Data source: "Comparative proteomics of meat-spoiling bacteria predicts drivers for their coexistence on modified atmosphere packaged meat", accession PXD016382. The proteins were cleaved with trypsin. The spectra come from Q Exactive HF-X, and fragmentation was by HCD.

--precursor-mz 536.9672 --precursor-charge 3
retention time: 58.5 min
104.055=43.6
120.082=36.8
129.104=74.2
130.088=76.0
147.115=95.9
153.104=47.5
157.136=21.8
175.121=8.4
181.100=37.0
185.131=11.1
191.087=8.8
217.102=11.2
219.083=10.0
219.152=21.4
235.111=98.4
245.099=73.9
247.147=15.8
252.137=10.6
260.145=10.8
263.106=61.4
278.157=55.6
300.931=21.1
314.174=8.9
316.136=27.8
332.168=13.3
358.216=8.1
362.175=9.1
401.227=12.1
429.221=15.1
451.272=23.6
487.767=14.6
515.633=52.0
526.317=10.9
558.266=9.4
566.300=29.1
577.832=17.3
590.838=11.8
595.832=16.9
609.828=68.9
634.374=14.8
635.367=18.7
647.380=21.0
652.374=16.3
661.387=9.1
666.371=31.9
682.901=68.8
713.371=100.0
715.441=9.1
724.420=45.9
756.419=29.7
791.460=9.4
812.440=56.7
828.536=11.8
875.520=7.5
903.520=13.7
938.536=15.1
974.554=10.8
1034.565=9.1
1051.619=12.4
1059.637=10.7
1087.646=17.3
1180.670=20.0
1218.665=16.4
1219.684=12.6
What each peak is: {"104.055": "Imm-M", "120.082": "Imm-F", "129.104": "y1-H2O", "130.088": "y1-NH3", "147.115": "y1", "157.136": "int AI-CO", "181.100": "b2-CH4SO", "185.131": "int AI", "191.087": "int M[Oxidation]A-CO", "217.102": "a2", "219.083": "int M[Oxidation]A", "245.099": "b2", "252.137": "b3-CH4SO", "260.145": "y2-H2O", "278.157": "y2", "314.174": "int AIE", "316.136": "b3", "332.168": "int M[Oxidation]AI", "358.216": "int PFI", "401.227": "a4", "429.221": "b4", "487.767": "b8 2+", "515.633": "p-CH4SO 3+", "526.317": "y8 2+", "558.266": "b5", "590.838": "y9 2+", "609.828": "b10 2+", "635.367": "y5", "647.380": "y10 2+", "666.371": "b11 2+", "682.901": "y11 2+", "724.420": "y12-CH4SO 2+", "756.419": "y12 2+", "938.536": "y7", "1051.619": "y8", "1180.670": "y9"}
Proposed peptide: PM[Oxidation]AIELFRPFIMK [99%]
Mods: oxidation on M2 | Matched intensity: 61% | Backbone bonds with an ion: 10 of 12 | Order not shown by the fragments: F7-R8, P9-F10